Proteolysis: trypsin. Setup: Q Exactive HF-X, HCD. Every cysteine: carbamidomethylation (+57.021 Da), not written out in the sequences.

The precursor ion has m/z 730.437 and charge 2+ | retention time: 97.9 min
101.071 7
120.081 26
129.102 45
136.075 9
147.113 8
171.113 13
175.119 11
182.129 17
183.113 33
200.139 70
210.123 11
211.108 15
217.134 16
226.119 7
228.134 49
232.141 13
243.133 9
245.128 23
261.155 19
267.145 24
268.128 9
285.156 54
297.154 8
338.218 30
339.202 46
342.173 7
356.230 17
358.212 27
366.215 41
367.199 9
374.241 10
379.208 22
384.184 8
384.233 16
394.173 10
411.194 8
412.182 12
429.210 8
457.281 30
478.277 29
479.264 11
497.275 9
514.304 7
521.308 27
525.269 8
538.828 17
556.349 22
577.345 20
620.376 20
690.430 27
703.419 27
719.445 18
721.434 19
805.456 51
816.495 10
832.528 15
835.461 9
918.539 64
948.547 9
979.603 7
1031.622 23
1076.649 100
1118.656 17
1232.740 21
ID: QVGVPFIVVFLNK [confident, 99%]
Calculated mass: 1458.8599 Da
Backbone bonds with an ion: 11 of 12
Neutral mass: 1458.859 Da
Order not fixed by the main ion series: Q1-V2
Peaks accounted for: a(1)+ = 101.071; F immonium = 120.081; y(1)-H2O+ = 129.102; y(1)+ = 147.113; a(2)+ = 200.139; b(2)-H2O+ = 210.123; b(2)-NH3+ = 211.108; internal PF-CO = 217.134; b(2)+ = 228.134; internal PF = 245.128; y(2)+ = 261.155; b(3)-H2O+ = 267.145; b(3)-NH3+ = 268.128; b(3)+ = 285.156; y(3)-H2O+ = 356.230; internal PFI = 358.212; b(4)-H2O+ = 366.215; b(4)-NH3+ = 367.199; y(3)+ = 374.241; internal VPFI = 457.281; y(4)+ = 521.308; y(9)++ = 538.828; internal PFIVV = 556.349; y(5)+ = 620.376; internal PFIVVF = 703.419; y(6)+ = 719.445; precursor-H2O++ = 721.434; y(7)+ = 832.528; y(8)+ = 979.603; y(9)+ = 1076.649; y(11)+ = 1232.740